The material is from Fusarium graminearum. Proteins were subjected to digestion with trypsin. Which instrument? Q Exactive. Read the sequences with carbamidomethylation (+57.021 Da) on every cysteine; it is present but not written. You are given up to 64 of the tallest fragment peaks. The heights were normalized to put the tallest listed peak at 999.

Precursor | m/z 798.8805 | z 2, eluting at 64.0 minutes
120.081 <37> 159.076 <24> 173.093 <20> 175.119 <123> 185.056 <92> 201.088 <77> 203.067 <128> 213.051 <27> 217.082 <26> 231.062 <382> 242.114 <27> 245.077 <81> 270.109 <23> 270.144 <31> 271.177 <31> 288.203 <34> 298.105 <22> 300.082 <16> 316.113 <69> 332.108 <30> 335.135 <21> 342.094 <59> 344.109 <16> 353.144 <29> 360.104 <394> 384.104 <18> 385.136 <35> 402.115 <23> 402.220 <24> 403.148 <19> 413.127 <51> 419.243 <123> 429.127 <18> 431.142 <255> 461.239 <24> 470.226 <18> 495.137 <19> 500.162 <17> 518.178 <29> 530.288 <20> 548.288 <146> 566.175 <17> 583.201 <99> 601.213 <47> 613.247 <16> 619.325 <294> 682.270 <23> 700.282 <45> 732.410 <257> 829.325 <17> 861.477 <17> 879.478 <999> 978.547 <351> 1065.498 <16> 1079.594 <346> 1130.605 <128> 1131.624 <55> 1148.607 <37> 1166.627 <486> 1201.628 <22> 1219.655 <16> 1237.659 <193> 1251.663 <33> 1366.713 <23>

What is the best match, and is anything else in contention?
* DDEASTVFLAEMLR | secure

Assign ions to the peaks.
imm(F) 120.081
int(AS) 159.076
int(EA-CO) 173.093
y1 175.119
int(EA) 201.088
a2 203.067
b2-H2O 213.051
int(DE-CO) 217.082
b2 231.062
int(DE) 245.077
y2-NH3 271.177
y2 288.203
int(DEA-H2O) 298.105
int(DEA) 316.113
a3 332.108
b3-H2O 342.094
b3 360.104
y3-NH3 402.220
a4 403.148
b4-H2O 413.127
y3 419.243
b4 431.142
int(FLAE) 461.239
b5-H2O 500.162
b5 518.178
y4 548.288
b6-H2O 601.213
y5 619.325
b7-H2O 700.282
y6 732.410
y7 879.478
y8 978.547
y9 1079.594
y10-H2O 1148.607
y10 1166.627
y11-H2O 1219.655
y11 1237.659
y12 1366.713

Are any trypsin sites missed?
There are none.